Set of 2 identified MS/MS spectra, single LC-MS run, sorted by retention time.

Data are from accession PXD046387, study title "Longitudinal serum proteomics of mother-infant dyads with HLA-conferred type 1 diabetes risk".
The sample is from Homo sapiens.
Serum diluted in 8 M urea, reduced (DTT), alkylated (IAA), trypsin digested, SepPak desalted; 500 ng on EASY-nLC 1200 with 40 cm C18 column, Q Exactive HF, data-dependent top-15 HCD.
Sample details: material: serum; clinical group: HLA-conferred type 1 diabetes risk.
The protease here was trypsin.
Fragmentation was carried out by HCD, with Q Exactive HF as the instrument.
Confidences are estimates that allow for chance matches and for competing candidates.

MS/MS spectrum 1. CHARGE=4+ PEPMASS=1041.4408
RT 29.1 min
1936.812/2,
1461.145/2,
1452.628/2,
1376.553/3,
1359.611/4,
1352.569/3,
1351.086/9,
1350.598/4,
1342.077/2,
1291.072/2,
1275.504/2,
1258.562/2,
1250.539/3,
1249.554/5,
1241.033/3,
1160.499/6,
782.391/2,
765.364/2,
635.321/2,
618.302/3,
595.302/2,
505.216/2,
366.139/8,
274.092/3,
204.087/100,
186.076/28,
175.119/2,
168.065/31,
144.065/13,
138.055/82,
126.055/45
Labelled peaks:
138.055: HexNAc fragment
144.065: HexNAc fragment
168.065: HexNAc-2H2O
175.119: y1
186.076: HexNAc-H2O
204.087: HexNAc
366.139: HexHexNAc
505.216: b4-NH3
595.302: y4
618.302: b5-NH3
635.321: b5
765.364: b6-NH3
782.391: b6
1160.499: y9
1275.504: y10
1359.611: Y1++
1376.553: y11
1461.145: Y2++
ID: QQQHLFGSNVTDC[+57.0215]SGNFC[+57.0215]LFR carrying about 1648 Da of N-glycan of unsettled composition
Conf.: high

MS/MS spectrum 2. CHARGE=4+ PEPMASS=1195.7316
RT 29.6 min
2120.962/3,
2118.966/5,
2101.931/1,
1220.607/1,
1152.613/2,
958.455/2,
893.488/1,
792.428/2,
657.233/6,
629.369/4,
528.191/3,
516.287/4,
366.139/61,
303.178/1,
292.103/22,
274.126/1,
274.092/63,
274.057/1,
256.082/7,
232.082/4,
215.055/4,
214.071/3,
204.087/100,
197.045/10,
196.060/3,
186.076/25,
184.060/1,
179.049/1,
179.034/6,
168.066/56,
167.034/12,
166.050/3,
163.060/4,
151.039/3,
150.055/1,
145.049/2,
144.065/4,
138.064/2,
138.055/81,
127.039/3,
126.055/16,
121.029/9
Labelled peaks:
138.055: HexNAc fragment
144.065: HexNAc fragment
168.066: HexNAc-2H2O
186.076: HexNAc-H2O
204.087: HexNAc
303.178: y2
366.139: HexHexNAc
516.287: y4
528.191: Hex2HexNAc
629.369: y5
792.428: y6
893.488: y7
958.455: Y0++
2118.966: Y1
ID: QDQC[+57.0215]IYNTTYLNVQR plus an N-glycan near 2864 Da; its composition is open
Conf.: high